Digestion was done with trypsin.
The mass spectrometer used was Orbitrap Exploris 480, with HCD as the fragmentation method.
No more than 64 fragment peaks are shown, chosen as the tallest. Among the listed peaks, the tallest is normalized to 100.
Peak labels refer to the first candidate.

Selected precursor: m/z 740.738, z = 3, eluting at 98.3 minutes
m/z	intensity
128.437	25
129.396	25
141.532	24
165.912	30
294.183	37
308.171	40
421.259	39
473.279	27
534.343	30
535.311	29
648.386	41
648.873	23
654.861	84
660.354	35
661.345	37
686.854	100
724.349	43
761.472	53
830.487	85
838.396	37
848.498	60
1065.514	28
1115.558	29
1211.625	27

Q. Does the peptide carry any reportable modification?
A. Yes. On the peptide: oxidation on M16.

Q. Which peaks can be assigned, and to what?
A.
686.854,y11++
830.487,b8-H2O
654.861,y11-CH4SO++
848.498,b8
761.472,b7
724.349,y5
648.386,b6
308.171,b3
421.259,b4
294.183,y2
838.396,y6
660.354,y5-CH4SO
534.343,b5
1065.514,y8
473.279,b9++

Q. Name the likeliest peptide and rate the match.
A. VAHILNLSPPLNLNPM[Oxidation]WFK (0.99)

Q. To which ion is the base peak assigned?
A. For m/z 686.854, the assignment is y11++: the last 11 residues (PPLNLNPMWFK), charge 2+.

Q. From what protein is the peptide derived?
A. Hydroxysteroid dehydrogenase-like protein 2 (Hsdl2, Q4V8F9), residues 145 to 163 (shared; other genes: 1).

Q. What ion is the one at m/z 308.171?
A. m/z 308.171 corresponds to b3, i.e. the first 3 residues (VAH), charge 1+.